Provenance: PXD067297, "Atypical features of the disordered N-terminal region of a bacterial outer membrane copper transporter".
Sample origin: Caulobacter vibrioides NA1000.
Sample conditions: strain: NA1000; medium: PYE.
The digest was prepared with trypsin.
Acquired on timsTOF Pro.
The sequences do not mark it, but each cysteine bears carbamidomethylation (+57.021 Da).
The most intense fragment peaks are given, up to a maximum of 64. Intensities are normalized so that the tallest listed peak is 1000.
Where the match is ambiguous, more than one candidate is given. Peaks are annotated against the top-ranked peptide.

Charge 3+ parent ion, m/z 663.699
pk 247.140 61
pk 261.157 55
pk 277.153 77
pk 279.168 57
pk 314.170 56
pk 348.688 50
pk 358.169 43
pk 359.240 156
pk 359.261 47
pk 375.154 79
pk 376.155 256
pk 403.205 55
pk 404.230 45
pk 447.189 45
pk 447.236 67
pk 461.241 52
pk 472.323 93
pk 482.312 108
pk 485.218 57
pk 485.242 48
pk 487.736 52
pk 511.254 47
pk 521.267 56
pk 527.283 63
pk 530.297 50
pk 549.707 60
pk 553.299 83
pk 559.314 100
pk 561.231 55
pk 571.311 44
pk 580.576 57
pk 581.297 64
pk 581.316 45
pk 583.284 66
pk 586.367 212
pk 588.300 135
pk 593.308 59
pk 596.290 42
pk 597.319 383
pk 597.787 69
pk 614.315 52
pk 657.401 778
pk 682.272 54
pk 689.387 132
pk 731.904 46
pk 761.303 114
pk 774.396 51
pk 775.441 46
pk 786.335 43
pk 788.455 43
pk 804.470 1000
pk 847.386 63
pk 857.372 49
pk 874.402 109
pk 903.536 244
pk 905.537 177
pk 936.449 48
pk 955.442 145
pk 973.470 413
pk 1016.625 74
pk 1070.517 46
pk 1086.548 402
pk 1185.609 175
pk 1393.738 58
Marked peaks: 359.240 is y3, 447.189 is internal APYD, 472.323 is y4, 527.283 is b5, 581.297 is b6-NH3, 586.367 is y5, 588.300 is internal PYDLV, 657.401 is y6, 731.904 is y13 2+, 804.470 is y7, 903.536 is y8, 955.442 is b9-H2O, 973.470 is b9, 1016.625 is y9, 1086.548 is b10, 1185.609 is b11
Proposed peptides: {"LVAENAPYDLVFANILAR": "high"}
Modified residues: none
Cleavages seen: 8 of 17
Source protein: Ribosomal protein L11 methyltransferase (prmA, Q9A838)
Protein's organism: Caulobacter vibrioides
Observed mass: 1988.075 Da